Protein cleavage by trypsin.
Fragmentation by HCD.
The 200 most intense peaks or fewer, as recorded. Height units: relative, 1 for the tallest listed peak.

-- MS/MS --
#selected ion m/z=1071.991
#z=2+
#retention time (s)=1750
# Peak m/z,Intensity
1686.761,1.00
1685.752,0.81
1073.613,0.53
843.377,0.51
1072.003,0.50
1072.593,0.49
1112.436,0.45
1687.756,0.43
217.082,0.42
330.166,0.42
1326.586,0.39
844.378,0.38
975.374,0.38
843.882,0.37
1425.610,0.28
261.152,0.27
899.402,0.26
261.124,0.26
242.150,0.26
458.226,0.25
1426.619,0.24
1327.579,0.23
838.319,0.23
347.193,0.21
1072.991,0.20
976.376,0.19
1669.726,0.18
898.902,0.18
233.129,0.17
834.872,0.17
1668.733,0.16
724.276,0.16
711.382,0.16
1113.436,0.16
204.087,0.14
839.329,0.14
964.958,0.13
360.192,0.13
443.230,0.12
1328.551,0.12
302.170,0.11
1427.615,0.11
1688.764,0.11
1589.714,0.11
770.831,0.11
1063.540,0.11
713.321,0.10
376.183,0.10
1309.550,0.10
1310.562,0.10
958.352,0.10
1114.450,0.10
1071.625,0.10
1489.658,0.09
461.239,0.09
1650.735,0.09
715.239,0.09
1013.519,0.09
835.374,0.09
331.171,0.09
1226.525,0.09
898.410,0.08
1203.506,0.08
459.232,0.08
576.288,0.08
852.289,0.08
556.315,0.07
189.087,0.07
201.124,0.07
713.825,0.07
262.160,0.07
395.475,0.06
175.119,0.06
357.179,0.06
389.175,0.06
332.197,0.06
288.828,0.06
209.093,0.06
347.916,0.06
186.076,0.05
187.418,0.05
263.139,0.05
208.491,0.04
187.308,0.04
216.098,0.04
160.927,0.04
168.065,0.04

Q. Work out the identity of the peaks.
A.
mz,ion
189.087,a2
201.124,internal VT
217.082,b2
233.129,internal PY-CO
242.150,internal IQ
261.124,internal PY
261.152,y2
263.139,internal YV
302.170,a3
330.166,b3
331.171,b3 M+1
357.179,internal DIQ
360.192,internal PYV
376.183,y3
458.226,b4
459.232,b4 M+1
461.239,internal PYVT
576.288,b10-NH3++
711.382,internal PYVTIH
713.321,y12++
713.825,y12++ M+1
724.276,y6
834.872,y14-NH3++
835.374,y14-NH3++ M+1
838.319,y7
839.329,y7 M+1
843.377,y14++
843.882,y14++ M+1
844.378,y14++ M+2
898.410,y15-H2O++
898.902,y15-NH3++
899.402,y15-NH3++ M+1
958.352,y8-NH3
975.374,y8
976.376,y8 M+1
1112.436,y9
1113.436,y9 M+1
1309.550,y11-NH3
1310.562,y11-NH3 M+1
1668.733,y14-NH3
1669.726,y14-NH3 M+1
1685.752,y14
1686.761,y14 M+1
1687.756,y14 M+2
1688.764,y14 M+3

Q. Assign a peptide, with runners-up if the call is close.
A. TDIQPYVTIHHNC(cam)GMDNK (0.99)